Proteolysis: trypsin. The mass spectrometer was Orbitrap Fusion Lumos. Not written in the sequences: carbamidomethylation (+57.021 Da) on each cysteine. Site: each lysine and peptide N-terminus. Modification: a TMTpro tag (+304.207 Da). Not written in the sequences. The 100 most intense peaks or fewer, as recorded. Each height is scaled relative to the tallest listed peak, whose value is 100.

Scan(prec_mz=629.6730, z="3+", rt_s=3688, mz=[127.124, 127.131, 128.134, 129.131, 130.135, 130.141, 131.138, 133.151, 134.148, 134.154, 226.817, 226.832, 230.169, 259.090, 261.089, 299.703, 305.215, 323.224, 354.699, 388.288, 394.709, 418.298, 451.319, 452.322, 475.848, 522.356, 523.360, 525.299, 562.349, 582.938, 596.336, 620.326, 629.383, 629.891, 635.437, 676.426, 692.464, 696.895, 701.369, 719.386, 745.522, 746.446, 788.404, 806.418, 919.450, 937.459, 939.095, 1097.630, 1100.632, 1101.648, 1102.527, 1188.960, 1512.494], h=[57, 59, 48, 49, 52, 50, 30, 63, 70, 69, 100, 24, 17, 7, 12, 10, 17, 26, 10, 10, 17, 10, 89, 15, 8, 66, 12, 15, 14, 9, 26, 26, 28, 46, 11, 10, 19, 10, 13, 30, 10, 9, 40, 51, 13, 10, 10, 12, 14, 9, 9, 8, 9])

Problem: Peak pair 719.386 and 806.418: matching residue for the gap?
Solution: Here the gap is 87.032, a match for serine (S) with its residue mass of 87.032.

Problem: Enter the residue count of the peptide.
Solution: A total of 12 residues.

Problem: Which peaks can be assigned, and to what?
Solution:
- 451.32: y1 +K
- 522.36: y2 +A
- 635.44: y3 +L
- 692.46: y4 +G
- 620.33: b3 +ADE
- 719.39: b4 +V
- 806.42: b5 +S
- 937.46: b6 +M
- 701.37: b4-H2O
- 788.40: b5-H2O
- 919.45: b6-H2O
- 259.09: int EE
- 261.09: int ME
- 305.22: cleaved tag
- 127.12: tag reporter
- 127.13: tag reporter
- 128.13: tag reporter
- 129.13: tag reporter
- 130.14: tag reporter
- 130.14: tag reporter
- 131.14: tag reporter
- 133.15: tag reporter
- 134.15: tag reporter
- 134.15: tag reporter
- 452.32: y1 iso1
- 523.36: y2 iso1

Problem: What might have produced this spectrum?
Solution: ADEVSMEEGLAK (0.99)

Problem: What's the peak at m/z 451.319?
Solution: The peak at m/z 451.319 comes from y1, that is, the last residue (K), charge 1+.

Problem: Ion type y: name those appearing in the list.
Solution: y1, y2, y3 and y4.

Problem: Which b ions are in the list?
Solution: b3, b4, b5 and b6.